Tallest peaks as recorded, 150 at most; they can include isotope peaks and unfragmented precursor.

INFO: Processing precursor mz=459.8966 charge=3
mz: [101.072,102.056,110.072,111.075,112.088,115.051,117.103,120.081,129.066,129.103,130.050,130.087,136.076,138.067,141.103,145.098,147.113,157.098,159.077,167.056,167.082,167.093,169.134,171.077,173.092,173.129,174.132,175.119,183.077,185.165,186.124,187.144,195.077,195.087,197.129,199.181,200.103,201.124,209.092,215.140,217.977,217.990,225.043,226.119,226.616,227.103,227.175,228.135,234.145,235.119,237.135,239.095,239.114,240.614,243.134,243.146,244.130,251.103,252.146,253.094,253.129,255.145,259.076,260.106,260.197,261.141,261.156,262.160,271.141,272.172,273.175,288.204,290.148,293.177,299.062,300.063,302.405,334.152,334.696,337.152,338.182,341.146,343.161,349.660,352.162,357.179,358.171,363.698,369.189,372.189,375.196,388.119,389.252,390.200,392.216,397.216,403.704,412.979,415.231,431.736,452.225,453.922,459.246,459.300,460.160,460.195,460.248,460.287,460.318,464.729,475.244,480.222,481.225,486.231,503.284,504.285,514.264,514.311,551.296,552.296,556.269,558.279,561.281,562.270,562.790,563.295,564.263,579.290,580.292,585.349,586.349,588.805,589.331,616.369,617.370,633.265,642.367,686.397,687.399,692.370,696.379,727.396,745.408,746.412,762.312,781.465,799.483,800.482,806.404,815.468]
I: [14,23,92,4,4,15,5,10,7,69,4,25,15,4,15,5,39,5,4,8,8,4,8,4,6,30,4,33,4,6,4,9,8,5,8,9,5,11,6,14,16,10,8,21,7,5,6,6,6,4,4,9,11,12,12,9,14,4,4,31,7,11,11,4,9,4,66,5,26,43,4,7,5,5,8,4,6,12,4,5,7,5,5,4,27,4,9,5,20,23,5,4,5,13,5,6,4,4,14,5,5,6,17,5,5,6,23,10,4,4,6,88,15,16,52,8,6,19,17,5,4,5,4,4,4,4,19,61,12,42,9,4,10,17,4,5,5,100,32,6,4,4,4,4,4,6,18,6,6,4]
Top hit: DK(gg)QM(ox)ELLENK
Probability correct: 0.99
Mass error: +5.4 ppm | Explained intensity: 23% | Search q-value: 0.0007 | From protein: Protein HTATIP2 (HTATIP2, Q9BUP3) | Position in protein: 219-228 | Organism: Homo sapiens | Observed mass: 1376.668 Da
Peak identities:
- 101.072: Imm-Q
- 102.056: Imm-E
- 129.103: y1-H2O
- 130.087: y1-NH3
- 147.113: y1
- 171.077: b2-NH3(2+)
- 243.146: y2-H2O
- 244.130: y2-NH3
- 252.146: y4(2+)
- 261.156: y2
- 262.160: y2 M+1
- 341.146: b2-NH3
- 358.171: b2
- 372.189: y3-H2O
- 390.200: y3
- 486.231: b3
- 503.284: y4
- 504.285: y4 M+1
- 616.369: y5
- 617.370: y5 M+1
- 633.265: b4
- 727.396: y6-H2O
- 745.408: y6
- 746.412: y6 M+1
- 762.312: b5

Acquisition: Organism: Homo sapiens. Sample details: strain: U2OS; material: cells; treatment: MG132 (proteasome inhibitor); dose: 10 µM; time: 4 h; medium: DMEM with 10% fetal bovine serum; extract: diGly (K-ε-GG) antibody enrichment; fraction: pool P2. Digested with trypsin. Precursors were fragmented using HCD; instrument: Q Exactive.